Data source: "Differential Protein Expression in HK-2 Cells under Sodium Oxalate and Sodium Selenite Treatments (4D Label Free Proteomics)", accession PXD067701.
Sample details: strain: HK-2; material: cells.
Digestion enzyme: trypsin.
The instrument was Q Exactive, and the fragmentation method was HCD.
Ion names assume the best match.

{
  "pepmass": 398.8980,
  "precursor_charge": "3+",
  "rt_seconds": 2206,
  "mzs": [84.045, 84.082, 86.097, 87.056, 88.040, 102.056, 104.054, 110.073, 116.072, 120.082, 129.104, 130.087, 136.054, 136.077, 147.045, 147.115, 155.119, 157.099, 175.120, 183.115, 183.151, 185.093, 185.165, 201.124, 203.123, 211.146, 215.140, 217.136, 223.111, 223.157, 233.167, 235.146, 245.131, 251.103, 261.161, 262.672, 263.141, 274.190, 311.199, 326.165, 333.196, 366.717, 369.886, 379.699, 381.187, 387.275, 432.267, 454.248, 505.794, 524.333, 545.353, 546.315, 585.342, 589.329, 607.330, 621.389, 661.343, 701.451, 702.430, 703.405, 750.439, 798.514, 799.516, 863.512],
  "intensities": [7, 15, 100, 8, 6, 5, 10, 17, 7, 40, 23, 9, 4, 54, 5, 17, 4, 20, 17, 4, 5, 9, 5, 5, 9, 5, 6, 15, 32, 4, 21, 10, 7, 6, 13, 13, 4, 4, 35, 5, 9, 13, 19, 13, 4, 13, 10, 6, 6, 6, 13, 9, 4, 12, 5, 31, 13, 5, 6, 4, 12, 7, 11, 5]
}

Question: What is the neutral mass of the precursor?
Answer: That works out to 1193.672 Da: (m/z − 1.00728) × 3.

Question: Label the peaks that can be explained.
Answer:
175.12 → y1
274.19 → y2
387.28 → y3
524.33 → y4
262.67 → y4^2+
621.39 → y5
311.20 → y5^2+
750.44 → y6
863.51 → y7
432.27 → y7^2+
505.79 → y8^2+
369.89 → y9^3+
185.09 → b2
366.72 → y6-H2O^2+
157.10 → a2
217.14 → internal PF-CO
233.17 → internal FL-CO
245.13 → internal PF
261.16 → internal FL
84.05 → Imm-E-H2O
86.10 → Imm-L/I
102.06 → Imm-E
110.07 → Imm-H
120.08 → Imm-F

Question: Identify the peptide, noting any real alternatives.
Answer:
* SPFLEPHLVR, probability 99%